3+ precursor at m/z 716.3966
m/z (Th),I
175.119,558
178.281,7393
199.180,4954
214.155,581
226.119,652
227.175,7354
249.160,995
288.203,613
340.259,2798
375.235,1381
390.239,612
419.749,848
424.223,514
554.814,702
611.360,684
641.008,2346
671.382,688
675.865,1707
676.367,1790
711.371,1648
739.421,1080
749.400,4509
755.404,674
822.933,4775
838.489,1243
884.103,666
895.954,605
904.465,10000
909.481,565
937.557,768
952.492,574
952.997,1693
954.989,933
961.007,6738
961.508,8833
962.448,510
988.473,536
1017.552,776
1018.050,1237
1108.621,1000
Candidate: ILIYFFNQGNVVQHVSLR
Probability correct: 0.99
Modifications: none | Elemental formula: C101H155N27O25 | Calculated monoisotopic mass: 2146.1687 Da | Precursor neutral mass: 2146.168 Da | Residues whose order the peaks leave open: N7-Q8, G9-N10, H14-V15
Fragment assignments: y15 2+ = 904.465; y16 2+ M+1 = 961.508; b2 = 227.175; y16 2+ = 961.007; a2 = 199.180; y14 2+ = 822.933; y13 2+ = 749.400; b3 = 340.259; y16 3+ = 641.008; y12 2+ M+1 = 676.367; y12 2+ = 675.865; y3 = 375.235; y7 = 838.489; y17 2+ M+1 = 1018.050; y6 = 739.421; y10 = 1108.621; y7 2+ = 419.749; y17 2+ = 1017.552; y8 = 937.557; y10 2+ = 554.814; y5 = 611.360; y2 = 288.203; int(LIY) = 390.239; y15-NH3 2+ = 895.954; y16-NH3 2+ = 952.492; y1 = 175.119; int(IYF) = 424.223

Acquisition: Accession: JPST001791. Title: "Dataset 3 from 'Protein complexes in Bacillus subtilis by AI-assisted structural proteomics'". Species of origin: Bacillus subtilis subsp. subtilis str. 168. In-cell crosslinking mass spectrometry with the cleavable crosslinker DSSO was used to map protein-protein interactions in Bacillus subtilis. For this dataset the soluble proteome of crosslinked cells was separated by protein size exclusion chromatography into pools, each digested, with crosslinked peptides enriched and fractionated by cation exchange and peptide size exclusion chromatography before LC-MS; results were used to validate AlphaFold-Multimer models. Conditions of this sample: strain: 168; material: cells, soluble proteome; treatment: in-cell crosslinking with DSSO; extract: crosslinked peptides enriched by cation exchange and size exclusion chromatography. Protease: trypsin. Source instrument: Orbitrap Fusion Lumos.